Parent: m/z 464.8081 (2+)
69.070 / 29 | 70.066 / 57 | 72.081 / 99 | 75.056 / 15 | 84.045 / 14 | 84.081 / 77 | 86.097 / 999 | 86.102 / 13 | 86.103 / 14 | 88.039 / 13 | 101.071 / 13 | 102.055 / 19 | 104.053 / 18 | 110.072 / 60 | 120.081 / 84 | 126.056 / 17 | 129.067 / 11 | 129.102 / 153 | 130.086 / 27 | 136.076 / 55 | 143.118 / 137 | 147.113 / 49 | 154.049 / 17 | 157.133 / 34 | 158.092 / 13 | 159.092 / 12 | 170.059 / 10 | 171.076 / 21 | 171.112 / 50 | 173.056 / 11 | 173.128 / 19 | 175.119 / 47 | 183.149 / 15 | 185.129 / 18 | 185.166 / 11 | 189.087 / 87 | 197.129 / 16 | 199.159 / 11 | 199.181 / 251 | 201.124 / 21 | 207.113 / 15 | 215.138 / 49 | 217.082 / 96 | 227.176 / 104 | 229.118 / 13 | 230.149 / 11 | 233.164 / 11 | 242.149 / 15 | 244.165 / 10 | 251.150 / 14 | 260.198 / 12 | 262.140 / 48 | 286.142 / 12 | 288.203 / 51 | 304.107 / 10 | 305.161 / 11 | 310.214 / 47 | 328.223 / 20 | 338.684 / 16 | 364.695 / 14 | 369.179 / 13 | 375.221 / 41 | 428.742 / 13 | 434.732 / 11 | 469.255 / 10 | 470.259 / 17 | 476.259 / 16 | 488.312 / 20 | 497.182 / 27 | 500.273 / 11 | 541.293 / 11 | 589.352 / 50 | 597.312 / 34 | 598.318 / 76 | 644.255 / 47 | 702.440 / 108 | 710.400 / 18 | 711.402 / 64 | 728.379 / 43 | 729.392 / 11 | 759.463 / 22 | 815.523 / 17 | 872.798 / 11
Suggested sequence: ILLTIIDK
Confidence: 99%
Other candidates: none found
Modifications: none; Formula: C44H81N9O12; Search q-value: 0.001; Order taken from the database: none
Ions assigned:
m/z 86.097: L/I immonium
m/z 199.181: a2
m/z 129.102: y1-H2O
m/z 702.440: y6
m/z 227.176: b2
m/z 84.081: K-NH3 immonium
m/z 589.352: y5
m/z 147.113: y1
m/z 215.138: internal LT
m/z 262.140: y2
m/z 310.214: internal LLT-H2O
m/z 375.221: y3
m/z 130.086: y1-NH3
m/z 201.124: internal ID-CO
m/z 328.223: internal LLT
m/z 488.312: y4
m/z 815.523: y7
m/z 197.129: internal LT-H2O
m/z 88.039: D immonium
m/z 229.118: internal ID

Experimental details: Organism: Maribacter sp. MAR_2009_72. Recorded for this sample: strain: MAR_2009_72 (DSM 29384); material: cells; medium: HaHa_100V with 0.3 g/L casamino acids; treatment: galactose; dose: 2 g/L; time: harvest at OD600 0.25. The digesting enzyme was trypsin. Instrument used: Q Exactive HF. Fragmentation used: HCD.